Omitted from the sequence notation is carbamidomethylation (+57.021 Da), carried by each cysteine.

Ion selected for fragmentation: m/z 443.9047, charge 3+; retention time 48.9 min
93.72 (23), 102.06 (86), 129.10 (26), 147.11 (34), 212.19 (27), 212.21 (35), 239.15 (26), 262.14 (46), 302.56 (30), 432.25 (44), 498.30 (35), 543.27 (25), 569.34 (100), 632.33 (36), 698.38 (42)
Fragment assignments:
569.34,b5
102.06,E immonium
262.14,y2
432.25,y4
698.38,b6
632.33,y6
498.30,b4
147.11,y1
239.15,b2-NH3
129.10,y1-H2O
543.27,y5-H2O
Possible peptides:
  VRLEAEAEGLDK (99%)
Formula: C56H96N16O21
Error: -1.0 ppm
Measured neutral mass: 1328.692 Da

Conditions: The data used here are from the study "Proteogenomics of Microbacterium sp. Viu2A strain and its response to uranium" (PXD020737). Species: Microbacterium sp. Sample conditions: strain: Viu2A. Digestion enzyme: trypsin. Spectrometer: Q Exactive HF.